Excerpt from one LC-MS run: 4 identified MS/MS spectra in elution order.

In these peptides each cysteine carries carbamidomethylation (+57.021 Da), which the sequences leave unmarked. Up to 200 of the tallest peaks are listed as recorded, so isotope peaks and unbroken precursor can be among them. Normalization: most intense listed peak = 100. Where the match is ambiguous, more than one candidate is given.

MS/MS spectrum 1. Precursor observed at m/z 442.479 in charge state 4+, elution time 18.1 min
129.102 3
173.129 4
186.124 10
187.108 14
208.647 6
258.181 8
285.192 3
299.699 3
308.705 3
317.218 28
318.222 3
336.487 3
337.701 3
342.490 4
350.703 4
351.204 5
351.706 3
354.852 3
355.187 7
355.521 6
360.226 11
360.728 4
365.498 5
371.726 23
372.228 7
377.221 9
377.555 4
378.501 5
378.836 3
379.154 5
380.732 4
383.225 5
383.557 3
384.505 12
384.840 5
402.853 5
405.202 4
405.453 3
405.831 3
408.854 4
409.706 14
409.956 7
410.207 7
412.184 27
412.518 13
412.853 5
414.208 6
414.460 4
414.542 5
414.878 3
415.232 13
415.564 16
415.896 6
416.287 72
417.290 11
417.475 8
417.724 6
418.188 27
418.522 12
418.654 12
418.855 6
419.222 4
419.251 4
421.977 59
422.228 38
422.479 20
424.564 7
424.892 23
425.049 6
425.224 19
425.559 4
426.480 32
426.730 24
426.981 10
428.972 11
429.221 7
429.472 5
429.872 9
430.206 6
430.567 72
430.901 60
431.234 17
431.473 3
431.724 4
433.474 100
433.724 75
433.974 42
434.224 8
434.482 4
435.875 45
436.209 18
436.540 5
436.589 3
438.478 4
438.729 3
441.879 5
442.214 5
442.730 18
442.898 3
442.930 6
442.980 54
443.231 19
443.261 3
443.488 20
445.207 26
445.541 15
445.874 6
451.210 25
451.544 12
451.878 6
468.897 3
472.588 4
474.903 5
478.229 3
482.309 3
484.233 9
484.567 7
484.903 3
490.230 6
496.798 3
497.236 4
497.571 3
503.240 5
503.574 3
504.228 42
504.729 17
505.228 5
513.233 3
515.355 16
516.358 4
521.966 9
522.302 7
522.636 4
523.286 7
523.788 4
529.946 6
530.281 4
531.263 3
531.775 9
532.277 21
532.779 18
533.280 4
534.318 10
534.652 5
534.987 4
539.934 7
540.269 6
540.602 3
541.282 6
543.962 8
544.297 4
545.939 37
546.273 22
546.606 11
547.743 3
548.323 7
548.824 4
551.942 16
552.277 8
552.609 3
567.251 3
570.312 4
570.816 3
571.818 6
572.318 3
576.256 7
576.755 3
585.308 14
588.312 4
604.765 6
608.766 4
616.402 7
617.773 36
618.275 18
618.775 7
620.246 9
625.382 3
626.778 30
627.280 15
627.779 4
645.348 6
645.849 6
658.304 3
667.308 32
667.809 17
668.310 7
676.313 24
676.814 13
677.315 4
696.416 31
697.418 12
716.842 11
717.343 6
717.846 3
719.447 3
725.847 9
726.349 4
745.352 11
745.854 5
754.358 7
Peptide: RM(ox)SGGDHLHSGTVVGKL
Conf.: secure
Intensity explained: 37% | Bonds covered: 10 of 16
Identified fragments: 208.647 y4²⁺, 258.181 y5²⁺, 285.192 int VGK, 299.699 y6-H2O²⁺, 308.705 y6²⁺, 317.218 y3, 318.222 y3 M+1, 336.487 b9³⁺, 365.498 b10³⁺, 371.726 y8-H2O²⁺, 372.228 y8-H2O²⁺ M+1, 379.154 b7²⁺, 380.732 y8²⁺, 383.225 y11³⁺, 383.557 y11³⁺ M+1, 384.505 b11³⁺, 384.840 b11³⁺ M+1, 416.287 y4, 417.290 y4 M+1, 418.188 b12³⁺, 418.522 b12³⁺ M+1, 418.855 b12³⁺ M+2, 426.480 precursor-CH4SO⁴⁺, 426.730 precursor-CH4SO⁴⁺ M+1, 426.981 precursor-CH4SO⁴⁺ M+2, 451.210 b13³⁺, 451.544 b13³⁺ M+1, 451.878 b13³⁺ M+2, 484.233 b14³⁺, 484.567 b14³⁺ M+1, 484.903 b14³⁺ M+2, 496.798 y10-H2O²⁺, 503.240 b15³⁺, 503.574 b15³⁺ M+1, 504.228 b9²⁺, 504.729 b9²⁺ M+1, 505.228 b9²⁺ M+2, 515.355 y5, 516.358 y5 M+1, 545.939 b16³⁺, 546.273 b16³⁺ M+1, 546.606 b16³⁺ M+2, 547.743 b10²⁺, 567.251 b11-H2O²⁺, 576.256 b11²⁺, 576.755 b11²⁺ M+1, 616.402 y6, 617.773 b12-H2O²⁺, 618.275 b12-H2O²⁺ M+1, 618.775 b12-H2O²⁺ M+2, 620.246 b6, 626.778 b12²⁺, 627.280 b12²⁺ M+1, 627.779 b12²⁺ M+2, 667.308 b13-H2O²⁺, 667.809 b13-H2O²⁺ M+1, 668.310 b13-H2O²⁺ M+2, 676.313 b13²⁺, 676.814 b13²⁺ M+1, 677.315 b13²⁺ M+2, 716.842 b14-H2O²⁺, 717.343 b14-H2O²⁺ M+1, 717.846 b14-H2O²⁺ M+2, 725.847 b14²⁺, 726.349 b14²⁺ M+1, 745.352 b15-H2O²⁺, 745.854 b15-H2O²⁺ M+1, 754.358 b15²⁺

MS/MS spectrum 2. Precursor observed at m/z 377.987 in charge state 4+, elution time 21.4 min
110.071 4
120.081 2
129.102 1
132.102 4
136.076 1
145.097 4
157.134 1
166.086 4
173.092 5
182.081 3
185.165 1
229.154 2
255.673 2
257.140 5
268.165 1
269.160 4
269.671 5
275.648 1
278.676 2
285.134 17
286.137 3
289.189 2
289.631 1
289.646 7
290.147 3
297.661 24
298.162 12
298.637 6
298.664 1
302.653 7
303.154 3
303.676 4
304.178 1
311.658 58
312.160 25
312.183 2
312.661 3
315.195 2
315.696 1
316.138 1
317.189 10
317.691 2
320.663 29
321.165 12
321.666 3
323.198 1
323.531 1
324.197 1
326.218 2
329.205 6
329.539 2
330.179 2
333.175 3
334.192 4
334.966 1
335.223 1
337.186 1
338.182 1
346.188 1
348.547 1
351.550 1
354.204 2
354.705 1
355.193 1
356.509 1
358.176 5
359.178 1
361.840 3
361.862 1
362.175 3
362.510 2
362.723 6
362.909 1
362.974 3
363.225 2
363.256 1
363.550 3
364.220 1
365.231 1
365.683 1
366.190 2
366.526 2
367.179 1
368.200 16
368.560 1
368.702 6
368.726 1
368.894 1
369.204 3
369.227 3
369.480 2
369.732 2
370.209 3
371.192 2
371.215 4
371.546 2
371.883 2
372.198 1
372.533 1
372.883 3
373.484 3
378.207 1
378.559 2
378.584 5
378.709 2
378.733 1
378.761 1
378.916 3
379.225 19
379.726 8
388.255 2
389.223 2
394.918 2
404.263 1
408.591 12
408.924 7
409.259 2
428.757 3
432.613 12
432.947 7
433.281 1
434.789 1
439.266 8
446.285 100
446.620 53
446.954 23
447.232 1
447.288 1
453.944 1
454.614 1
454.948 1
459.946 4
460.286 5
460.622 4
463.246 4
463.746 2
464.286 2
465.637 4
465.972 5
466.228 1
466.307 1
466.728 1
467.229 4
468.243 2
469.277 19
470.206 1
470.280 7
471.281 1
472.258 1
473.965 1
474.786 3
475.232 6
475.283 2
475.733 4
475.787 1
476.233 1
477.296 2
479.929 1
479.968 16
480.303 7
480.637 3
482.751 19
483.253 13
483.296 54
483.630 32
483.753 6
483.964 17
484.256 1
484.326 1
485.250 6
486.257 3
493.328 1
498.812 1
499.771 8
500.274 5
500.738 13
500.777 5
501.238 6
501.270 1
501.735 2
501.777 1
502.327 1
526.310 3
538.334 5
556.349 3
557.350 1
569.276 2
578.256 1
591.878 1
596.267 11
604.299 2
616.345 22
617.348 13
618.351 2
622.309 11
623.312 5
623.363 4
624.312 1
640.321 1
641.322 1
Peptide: ATIARLAKQPAQKL
Conf.: probable
Intensity explained: 24% | Bonds covered: 7 of 13
Identified fragments: 132.102 y1, 145.097 a2, 173.092 b2, 268.165 b3-H2O, 278.676 y5²⁺, 334.192 y6-NH3²⁺, 334.966 y12⁴⁺, 373.484 precursor-H2O⁴⁺, 388.255 y3, 404.263 b8-H2O²⁺, 408.591 y11³⁺, 408.924 y11³⁺ M+1, 409.259 y11³⁺ M+2, 446.285 y12³⁺, 446.620 y12³⁺ M+1, 446.954 y12³⁺ M+2, 447.288 y12³⁺ M+3, 459.946 b13³⁺, 477.296 b9²⁺, 479.968 y13³⁺, 480.303 y13³⁺ M+1, 480.637 y13³⁺ M+2, 498.812 y9²⁺, 556.349 y5, 557.350 y5 M+1

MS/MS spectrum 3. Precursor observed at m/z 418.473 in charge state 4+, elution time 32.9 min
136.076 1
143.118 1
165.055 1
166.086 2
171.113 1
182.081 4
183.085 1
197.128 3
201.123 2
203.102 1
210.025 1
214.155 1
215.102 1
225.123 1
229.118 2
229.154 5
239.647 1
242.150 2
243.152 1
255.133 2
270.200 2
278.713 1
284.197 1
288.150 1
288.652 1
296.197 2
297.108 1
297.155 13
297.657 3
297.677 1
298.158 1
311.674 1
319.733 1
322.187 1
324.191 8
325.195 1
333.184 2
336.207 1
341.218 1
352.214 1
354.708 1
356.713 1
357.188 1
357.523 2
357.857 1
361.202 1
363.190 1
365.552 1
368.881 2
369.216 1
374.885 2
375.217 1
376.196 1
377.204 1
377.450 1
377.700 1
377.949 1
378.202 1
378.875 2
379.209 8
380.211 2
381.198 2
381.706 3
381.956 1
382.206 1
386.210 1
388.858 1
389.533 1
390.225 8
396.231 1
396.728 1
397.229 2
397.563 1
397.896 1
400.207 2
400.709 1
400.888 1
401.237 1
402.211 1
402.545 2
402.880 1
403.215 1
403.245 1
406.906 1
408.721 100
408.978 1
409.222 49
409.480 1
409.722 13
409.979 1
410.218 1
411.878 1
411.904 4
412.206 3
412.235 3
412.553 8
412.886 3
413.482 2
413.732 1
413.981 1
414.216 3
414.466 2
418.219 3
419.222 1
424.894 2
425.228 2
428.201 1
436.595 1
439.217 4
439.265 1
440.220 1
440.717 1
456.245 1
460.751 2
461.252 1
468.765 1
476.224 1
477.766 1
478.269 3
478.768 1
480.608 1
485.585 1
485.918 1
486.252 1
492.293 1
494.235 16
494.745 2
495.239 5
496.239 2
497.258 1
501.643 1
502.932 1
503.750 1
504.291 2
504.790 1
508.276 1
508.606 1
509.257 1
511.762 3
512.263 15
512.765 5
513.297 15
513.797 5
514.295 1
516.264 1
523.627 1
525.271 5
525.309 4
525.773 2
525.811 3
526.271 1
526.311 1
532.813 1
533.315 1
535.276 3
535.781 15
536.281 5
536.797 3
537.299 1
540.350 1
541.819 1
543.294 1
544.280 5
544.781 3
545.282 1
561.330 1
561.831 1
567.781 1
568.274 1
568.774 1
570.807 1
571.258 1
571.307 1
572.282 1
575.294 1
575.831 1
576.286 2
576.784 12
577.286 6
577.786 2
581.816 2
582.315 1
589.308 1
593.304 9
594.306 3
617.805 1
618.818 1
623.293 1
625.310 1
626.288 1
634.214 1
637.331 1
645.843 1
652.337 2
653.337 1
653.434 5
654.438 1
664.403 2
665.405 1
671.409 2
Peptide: SRHQLEELAERRF
Conf.: probable
Intensity explained: 6% | Bonds covered: 9 of 12
Identified fragments: 166.086 y1, 239.647 y3²⁺, 255.133 b4²⁺, 311.674 b5²⁺, 322.187 y2, 363.190 b3-H2O, 376.196 b6²⁺, 381.198 b3, 396.231 y6²⁺, 396.728 y6²⁺ M+1, 414.216 precursor-NH3⁴⁺, 414.466 precursor-NH3⁴⁺ M+1, 460.751 y7²⁺, 461.252 y7²⁺ M+1, 497.258 b8²⁺, 509.257 b4, 516.264 y8-H2O²⁺, 525.271 y8²⁺, 525.773 y8²⁺ M+1, 526.271 y8²⁺ M+2, 581.816 y9²⁺, 582.315 y9²⁺ M+1, 637.331 y10-NH3²⁺, 645.843 y10²⁺

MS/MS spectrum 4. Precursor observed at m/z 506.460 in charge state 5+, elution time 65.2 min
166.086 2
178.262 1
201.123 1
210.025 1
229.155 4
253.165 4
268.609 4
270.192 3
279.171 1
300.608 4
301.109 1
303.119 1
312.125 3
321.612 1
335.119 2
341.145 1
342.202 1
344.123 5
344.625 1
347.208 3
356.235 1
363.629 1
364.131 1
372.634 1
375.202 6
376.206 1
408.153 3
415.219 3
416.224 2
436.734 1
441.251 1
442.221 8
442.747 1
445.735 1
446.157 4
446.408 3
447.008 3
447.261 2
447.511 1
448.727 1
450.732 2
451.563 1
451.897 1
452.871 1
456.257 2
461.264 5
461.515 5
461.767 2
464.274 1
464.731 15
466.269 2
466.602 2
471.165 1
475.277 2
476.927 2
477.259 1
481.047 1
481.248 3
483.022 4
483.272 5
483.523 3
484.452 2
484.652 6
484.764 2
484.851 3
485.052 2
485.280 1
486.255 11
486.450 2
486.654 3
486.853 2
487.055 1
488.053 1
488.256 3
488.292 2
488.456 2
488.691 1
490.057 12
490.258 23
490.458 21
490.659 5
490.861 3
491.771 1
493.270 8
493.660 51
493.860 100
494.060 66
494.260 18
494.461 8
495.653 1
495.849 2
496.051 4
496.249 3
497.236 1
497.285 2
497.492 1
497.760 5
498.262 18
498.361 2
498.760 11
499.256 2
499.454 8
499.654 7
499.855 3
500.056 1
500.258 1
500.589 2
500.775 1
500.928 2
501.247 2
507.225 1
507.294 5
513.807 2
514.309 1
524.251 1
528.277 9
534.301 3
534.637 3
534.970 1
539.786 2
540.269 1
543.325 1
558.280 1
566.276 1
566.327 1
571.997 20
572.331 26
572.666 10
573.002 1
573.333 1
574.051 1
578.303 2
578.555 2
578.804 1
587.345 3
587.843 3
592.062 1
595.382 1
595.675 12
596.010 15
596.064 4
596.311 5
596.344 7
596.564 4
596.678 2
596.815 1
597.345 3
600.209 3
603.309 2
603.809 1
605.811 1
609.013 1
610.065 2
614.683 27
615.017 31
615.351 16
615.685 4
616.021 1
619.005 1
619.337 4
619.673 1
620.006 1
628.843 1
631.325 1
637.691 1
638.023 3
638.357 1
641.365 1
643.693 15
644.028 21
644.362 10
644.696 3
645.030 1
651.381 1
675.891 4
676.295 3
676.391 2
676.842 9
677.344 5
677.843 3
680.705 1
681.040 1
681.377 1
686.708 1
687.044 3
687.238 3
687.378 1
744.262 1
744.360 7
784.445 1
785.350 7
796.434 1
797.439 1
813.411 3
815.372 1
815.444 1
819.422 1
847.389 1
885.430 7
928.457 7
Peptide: M(ox)AHDESGALRVGDFVRLDGTRPL
Conf.: probable
Intensity explained: 51% | Bonds covered: 11 of 22
Identified fragments: 229.155 y2, 300.608 b5²⁺, 301.109 b5²⁺ M+1, 335.119 b6-H2O²⁺, 344.123 b6²⁺, 344.625 b6²⁺ M+1, 363.629 b7-H2O²⁺, 364.131 b7-H2O²⁺ M+1, 372.634 b7²⁺, 408.153 b8²⁺, 464.274 y8²⁺, 471.165 b4, 493.660 precursor-CH4SO⁵⁺, 493.860 precursor-CH4SO⁵⁺ M+1, 494.060 precursor-CH4SO⁵⁺ M+2, 494.260 precursor-CH4SO⁵⁺ M+3, 513.807 y9²⁺, 514.309 y9²⁺ M+1, 534.301 y14³⁺, 534.637 y14³⁺ M+1, 534.970 y14³⁺ M+2, 543.325 y5, 571.997 y15³⁺, 572.331 y15³⁺ M+1, 572.666 y15³⁺ M+2, 573.002 y15³⁺ M+3, 587.345 y10²⁺, 587.843 y10²⁺ M+1, 595.675 y16³⁺, 596.010 y16³⁺ M+1, 596.344 y16³⁺ M+2, 596.678 y16³⁺ M+3, 600.209 b5, 614.683 y17³⁺, 615.017 y17³⁺ M+1, 615.351 y17³⁺ M+2, 615.685 y17³⁺ M+3, 643.693 y18³⁺, 644.028 y18³⁺ M+1, 644.362 y18³⁺ M+2, 644.696 y18³⁺ M+3, 686.708 y19³⁺, 687.238 b6, 744.262 b7

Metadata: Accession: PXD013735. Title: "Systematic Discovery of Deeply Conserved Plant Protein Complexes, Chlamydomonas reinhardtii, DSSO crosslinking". The analysed material came from Chlamydomonas reinhardtii. The sample: run type: fraction series; strain: UTEX 90; material: whole-cell native extract; treatment: DSSO crosslinking (0.5 mM, 1 hour); extract: size exclusion chromatography fraction of native extract; fraction: SEC fraction 14. Digested with chymotrypsin. Recorded with CID fragmentation (instrument: Orbitrap Fusion Lumos).